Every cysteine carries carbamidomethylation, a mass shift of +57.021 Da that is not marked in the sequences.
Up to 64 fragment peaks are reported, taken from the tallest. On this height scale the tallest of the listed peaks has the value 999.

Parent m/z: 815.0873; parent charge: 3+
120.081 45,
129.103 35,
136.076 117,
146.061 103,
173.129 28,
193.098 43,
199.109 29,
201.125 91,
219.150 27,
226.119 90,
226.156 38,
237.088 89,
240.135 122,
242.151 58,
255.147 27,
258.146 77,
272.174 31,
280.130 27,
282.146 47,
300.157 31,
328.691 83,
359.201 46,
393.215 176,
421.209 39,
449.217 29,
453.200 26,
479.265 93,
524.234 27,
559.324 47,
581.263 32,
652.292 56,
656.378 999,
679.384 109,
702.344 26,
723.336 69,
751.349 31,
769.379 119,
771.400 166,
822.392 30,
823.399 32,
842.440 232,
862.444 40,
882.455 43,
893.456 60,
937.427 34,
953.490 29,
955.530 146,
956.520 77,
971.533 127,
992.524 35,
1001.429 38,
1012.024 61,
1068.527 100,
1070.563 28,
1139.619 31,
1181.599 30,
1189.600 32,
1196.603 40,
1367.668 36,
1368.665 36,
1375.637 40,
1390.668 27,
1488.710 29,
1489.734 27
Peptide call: LSGYPTTPKEDDALLADPSLSPR
ID confidence: secure, 99%
PTMs: none
Elemental formula: C107H171N27O38
Calculated monoisotopic mass: 2442.2278 Da
Explained intensity: 58%
Cleavages seen: 12 of 22
Measured neutral mass: 2442.240 Da
Annotated peaks: 136.076 -> imm Y; 173.129 -> a2; 199.109 -> internal PT; 201.125 -> b2; 226.156 -> internal PK; 240.135 -> b3-H2O; 255.147 -> y2-NH3; 258.146 -> b3; 272.174 -> y2; 282.146 -> internal PTT-H2O; 300.157 -> internal PTT; 328.691 -> y6++; 359.201 -> y3; 393.215 -> a4; 421.209 -> b4; 559.324 -> y5; 656.378 -> y6; 702.344 -> b7-H2O; 771.400 -> y7; 842.440 -> y8; 862.444 -> y16++; 955.530 -> y9; 1012.024 -> y19++; 1375.637 -> b13; 1488.710 -> b14

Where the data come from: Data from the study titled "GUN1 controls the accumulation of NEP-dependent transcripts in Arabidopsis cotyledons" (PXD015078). The sample under study is from Arabidopsis thaliana. The sample: strain: Col-0; genotype: wild type; material: seedlings (cotyledons); treatment: none (no lincomycin); time: 6 days after sowing; extract: soluble protein fraction. Digested with trypsin. Instrument used: Q Exactive.